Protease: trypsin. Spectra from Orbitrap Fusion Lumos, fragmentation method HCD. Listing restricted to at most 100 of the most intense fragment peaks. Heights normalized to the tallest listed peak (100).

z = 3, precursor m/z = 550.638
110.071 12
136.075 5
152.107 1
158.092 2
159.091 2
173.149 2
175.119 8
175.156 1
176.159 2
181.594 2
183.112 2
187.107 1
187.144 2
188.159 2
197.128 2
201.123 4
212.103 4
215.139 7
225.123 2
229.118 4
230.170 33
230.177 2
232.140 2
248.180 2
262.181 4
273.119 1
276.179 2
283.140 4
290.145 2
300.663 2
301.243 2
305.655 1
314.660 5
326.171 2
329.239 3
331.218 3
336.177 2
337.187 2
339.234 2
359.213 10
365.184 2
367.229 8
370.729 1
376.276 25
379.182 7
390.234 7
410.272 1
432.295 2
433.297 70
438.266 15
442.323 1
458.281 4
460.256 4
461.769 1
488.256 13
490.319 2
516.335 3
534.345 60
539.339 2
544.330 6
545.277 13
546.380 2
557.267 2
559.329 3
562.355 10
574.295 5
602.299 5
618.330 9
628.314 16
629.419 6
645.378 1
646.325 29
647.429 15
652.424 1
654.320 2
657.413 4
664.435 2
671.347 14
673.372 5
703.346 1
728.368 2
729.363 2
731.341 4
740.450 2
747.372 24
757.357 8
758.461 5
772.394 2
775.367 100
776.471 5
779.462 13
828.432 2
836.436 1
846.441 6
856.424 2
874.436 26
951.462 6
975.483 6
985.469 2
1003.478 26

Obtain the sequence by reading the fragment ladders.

The precursor sits at m/z 550.638 with charge 3+, so the neutral mass is 1648.892 Da.

Stepping through the y ions from the C-terminus, beginning from water plus a proton (19.018):
y1 376.276: +357.258 = K(+229.16)
y2 433.297: +57.021 = G
y3 534.345: +101.048 = T
y4 647.429: +113.084 = L/I
y5 776.471: +129.042 = E
Gap between the last y ion and the whole peptide (MH+): 873.43 = residues left unassigned

b series read N-terminus first; origin at a proton (1.007):
b1 359.213: +358.206 = E with the terminal +229.16
b2 488.256: +129.043 = E
b3 545.277: +57.021 = G
b4 646.325: +101.048 = T
b5 775.367: +129.042 = E
b6 874.436: +99.069 = V
b7 1003.478: +129.042 = E

The peptide (tmt)-EEGTEVELTGK(tmt) is the match, with a theoretical mass of 1648.893 Da. Caveat: nothing in these steps tells L from I.

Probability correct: 99%
Identified fragments:
- y1+, 376.276
- y2+, 433.297
- y3+, 534.345
- y4+, 647.429
- y5+, 776.471
- b1+, 359.213
- b2+, 488.256
- b3+, 545.277
- b4+, 646.325
- b5+, 775.367
- b6+, 874.436
- b7+, 1003.478
- y3-H2O+, 516.335
- y4-H2O+, 629.419
- y5-H2O+, 758.461
- b4-H2O+, 628.314
- b5-H2O+, 757.357
- b6-H2O+, 856.424
- b7-H2O+, 985.469
- a1+, 331.218
- a2+, 460.256
- a4+, 618.330
- a5+, 747.372
- a6+, 846.441
- a7+, 975.483
- int(LT-CO), 187.144
- int(LT-H2O), 197.128
- int(EV-CO), 201.123
- int(LT), 215.139
- int(EV), 229.118
- whole tag, 230.170